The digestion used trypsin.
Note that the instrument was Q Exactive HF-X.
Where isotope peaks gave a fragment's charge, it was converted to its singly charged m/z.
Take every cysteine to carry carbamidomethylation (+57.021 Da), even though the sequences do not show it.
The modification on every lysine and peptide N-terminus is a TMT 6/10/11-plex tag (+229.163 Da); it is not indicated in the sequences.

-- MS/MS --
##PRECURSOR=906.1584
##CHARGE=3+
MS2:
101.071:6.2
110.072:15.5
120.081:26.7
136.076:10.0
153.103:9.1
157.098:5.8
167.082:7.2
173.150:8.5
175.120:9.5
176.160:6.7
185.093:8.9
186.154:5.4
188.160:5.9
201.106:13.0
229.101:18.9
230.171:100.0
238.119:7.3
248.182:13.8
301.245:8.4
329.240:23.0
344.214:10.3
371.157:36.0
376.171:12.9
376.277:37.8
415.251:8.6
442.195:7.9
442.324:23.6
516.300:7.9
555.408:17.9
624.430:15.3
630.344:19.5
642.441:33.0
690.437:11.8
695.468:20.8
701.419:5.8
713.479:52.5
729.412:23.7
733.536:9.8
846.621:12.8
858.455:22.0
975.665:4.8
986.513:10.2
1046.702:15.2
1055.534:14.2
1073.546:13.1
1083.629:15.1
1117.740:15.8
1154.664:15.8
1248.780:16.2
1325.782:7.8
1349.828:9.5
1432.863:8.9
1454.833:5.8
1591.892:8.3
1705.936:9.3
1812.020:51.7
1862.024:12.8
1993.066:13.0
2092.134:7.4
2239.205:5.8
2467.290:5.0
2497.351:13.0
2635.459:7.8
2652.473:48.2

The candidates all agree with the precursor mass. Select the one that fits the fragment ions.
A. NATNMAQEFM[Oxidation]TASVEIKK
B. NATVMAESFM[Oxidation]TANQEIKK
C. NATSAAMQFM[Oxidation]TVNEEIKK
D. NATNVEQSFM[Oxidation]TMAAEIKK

NATNVEQSFM[Oxidation]TMAAEIKK, listed as D. Matches among the b and y ions: 8 for A, 7 for B, 7 for C and 16 for D.

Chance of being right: 0.99
Fragment ions: 101.071 = Imm-Q, 120.081 = Imm-F, 230.171 = tag ion, 344.214 = b1, 376.277 = y1, 415.251 = b2, 516.300 = b3, 630.344 = b4, 701.419 = a5, 729.412 = b5, 733.536 = y2, 846.621 = y3, 858.455 = b6, 975.665 = y4, 986.513 = b7, 1046.702 = y5, 1055.534 = b8-H2O, 1073.546 = b8, 1117.740 = y6, 1248.780 = y7, 1349.828 = y8, 1432.863 = y9-CH4SO